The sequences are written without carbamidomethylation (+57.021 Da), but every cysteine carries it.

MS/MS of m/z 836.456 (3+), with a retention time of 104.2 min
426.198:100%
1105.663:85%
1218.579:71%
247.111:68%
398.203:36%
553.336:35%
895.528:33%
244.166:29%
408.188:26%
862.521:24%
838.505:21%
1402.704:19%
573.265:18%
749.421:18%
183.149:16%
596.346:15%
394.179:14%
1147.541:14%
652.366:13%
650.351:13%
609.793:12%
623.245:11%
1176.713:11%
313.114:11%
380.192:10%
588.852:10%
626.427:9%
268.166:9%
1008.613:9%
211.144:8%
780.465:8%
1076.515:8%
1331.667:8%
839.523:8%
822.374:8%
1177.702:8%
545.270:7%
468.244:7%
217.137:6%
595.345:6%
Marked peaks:
244.166 y2
626.427 y6
838.505 y8
895.528 y9
1008.613 y10
1105.663 y11
553.336 y11²⁺
1176.713 y12
588.852 y12²⁺
623.245 b5
1076.515 b9
1147.541 b10
1218.579 b11
609.793 b11²⁺
1331.667 b12
1402.704 b13
183.149 int PL-CO
211.144 int PL
268.166 int PLG
468.244 int PDIAA
595.345 int PDGIVI
Putative IDs:
1. GSEWYKPDIAAIAPLGPDGIVIPK (prob. 0.90)
Elemental formula: C118H183N27O33
Explained intensity: 51%
Bond coverage: 11 of 23
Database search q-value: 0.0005
Measured neutral mass: 2506.346 Da

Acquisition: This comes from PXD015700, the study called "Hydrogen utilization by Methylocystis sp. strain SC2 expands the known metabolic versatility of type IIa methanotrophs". The origin of the sample is Methylocystis hydrogenophila. Sample conditions: strain: SC2; material: cells. Proteins were cut into peptides with trypsin. Data acquired on Q Exactive.